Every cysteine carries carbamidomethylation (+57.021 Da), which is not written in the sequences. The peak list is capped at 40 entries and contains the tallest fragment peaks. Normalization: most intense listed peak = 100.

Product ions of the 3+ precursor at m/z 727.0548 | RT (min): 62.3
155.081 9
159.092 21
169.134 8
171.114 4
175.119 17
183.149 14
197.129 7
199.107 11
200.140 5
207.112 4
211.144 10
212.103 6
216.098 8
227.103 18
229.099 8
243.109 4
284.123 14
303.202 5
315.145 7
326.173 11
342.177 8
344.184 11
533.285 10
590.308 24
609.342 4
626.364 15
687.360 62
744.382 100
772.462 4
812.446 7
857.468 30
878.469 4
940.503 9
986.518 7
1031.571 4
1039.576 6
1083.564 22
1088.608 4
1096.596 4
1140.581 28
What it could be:
#1 GKVNQVWQVGPELGPGGMIGR	near certain
Formula: C96H155N29O27S
Precursor error: +2.6 ppm
Matched intensity: 83%
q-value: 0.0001
Neutral mass: 2178.143 Da
Residues the ladder does not order: G1-V6, G17-G20
Assignments: y8 (744.382), y7 (687.360), y9 (857.468), y12 (1140.581), y6 (590.308), y11 (1083.564), W immonium (159.092), PE internal (227.103), y1 (175.119), b6 (626.364), GPE internal (284.123), y7^2+ (344.184), PE-CO internal (199.107), y5 (533.285), b8 (940.503), GP internal (155.081), VNQ internal (342.177), y10 (986.518), WQ internal (315.145), b7 (812.446), GPG internal (212.103), b9 (1039.576), NQ internal (243.109), b10 (1096.596), b6-NH3 (609.342), LG internal (171.114)

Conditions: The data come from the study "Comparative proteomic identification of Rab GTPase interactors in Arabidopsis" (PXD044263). The origin of the sample is Arabidopsis thaliana. The sample: strain: Col-0; material: roots; treatment: naphthyl acetic acid; dose: 5 µM; time: 3 days after treatment (17 days growth); medium: 0.3x Murashige and Skoog, 1% sucrose, liquid; extract: anti-GFP co-immunoprecipitation of crosslinked microsomes. The peptides come from proteins digested with trypsin. For these measurements the instrument was Q Exactive.